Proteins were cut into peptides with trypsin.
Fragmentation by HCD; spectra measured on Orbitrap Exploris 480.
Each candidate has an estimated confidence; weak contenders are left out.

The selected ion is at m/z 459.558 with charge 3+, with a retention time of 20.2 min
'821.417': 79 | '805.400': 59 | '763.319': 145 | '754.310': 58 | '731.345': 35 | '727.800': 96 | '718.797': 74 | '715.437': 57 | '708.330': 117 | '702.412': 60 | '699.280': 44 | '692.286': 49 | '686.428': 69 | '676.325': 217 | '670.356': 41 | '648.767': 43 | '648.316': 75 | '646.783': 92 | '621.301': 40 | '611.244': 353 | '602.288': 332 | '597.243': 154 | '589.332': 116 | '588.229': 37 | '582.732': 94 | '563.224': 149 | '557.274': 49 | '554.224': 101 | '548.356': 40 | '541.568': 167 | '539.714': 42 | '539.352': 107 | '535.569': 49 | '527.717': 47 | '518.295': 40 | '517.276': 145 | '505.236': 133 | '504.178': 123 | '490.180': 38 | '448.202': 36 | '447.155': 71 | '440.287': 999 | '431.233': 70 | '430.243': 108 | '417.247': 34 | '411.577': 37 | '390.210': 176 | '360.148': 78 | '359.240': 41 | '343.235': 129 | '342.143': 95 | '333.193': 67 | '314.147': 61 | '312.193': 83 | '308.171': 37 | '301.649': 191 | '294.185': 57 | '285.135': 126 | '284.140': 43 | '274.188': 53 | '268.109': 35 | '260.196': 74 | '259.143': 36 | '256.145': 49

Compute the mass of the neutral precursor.
Subtract 1.00728 from the m/z and multiply the result by 3: 1375.652 Da.

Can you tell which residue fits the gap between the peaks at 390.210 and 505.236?
They sit 115.026 apart, and that matches aspartate (D) (residue mass 115.027).

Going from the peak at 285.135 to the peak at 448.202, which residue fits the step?
Difference 163.067, in line with tyrosine (Y) (residue mass 163.063).

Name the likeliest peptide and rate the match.
FHYDIVPDSAGR, probability 99%

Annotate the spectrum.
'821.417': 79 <?> | '805.400': 59 <?> | '763.319': 145 <?> | '754.310': 58 <?> | '731.345': 35 <?> | '727.800': 96 <?> | '718.797': 74 <?> | '715.437': 57 <?> | '708.330': 117 <?> | '702.412': 60 <?> | '699.280': 44 <?> | '692.286': 49 <?> | '686.428': 69 <?> | '676.325': 217 <?> | '670.356': 41 <?> | '648.767': 43 <?> | '648.316': 75 <?> | '646.783': 92 <?> | '621.301': 40 <?> | '611.244': 353 <?> | '602.288': 332 <y6> | '597.243': 154 <?> | '589.332': 116 <?> | '588.229': 37 <?> | '582.732': 94 <?> | '563.224': 149 <b4> | '557.274': 49 <?> | '554.224': 101 <?> | '548.356': 40 <?> | '541.568': 167 <?> | '539.714': 42 <?> | '539.352': 107 <?> | '535.569': 49 <?> | '527.717': 47 <?> | '518.295': 40 <?> | '517.276': 145 <?> | '505.236': 133 <y5> | '504.178': 123 <?> | '490.180': 38 <?> | '448.202': 36 <b3> | '447.155': 71 <?> | '440.287': 999 <?> | '431.233': 70 <?> | '430.243': 108 <?> | '417.247': 34 <?> | '411.577': 37 <?> | '390.210': 176 <y4> | '360.148': 78 <?> | '359.240': 41 <?> | '343.235': 129 <?> | '342.143': 95 <?> | '333.193': 67 <?> | '314.147': 61 <?> | '312.193': 83 <?> | '308.171': 37 <?> | '301.649': 191 <y6++> | '294.185': 57 <?> | '285.135': 126 <b2> | '284.140': 43 <?> | '274.188': 53 <?> | '268.109': 35 <?> | '260.196': 74 <?> | '259.143': 36 <?> | '256.145': 49 <?>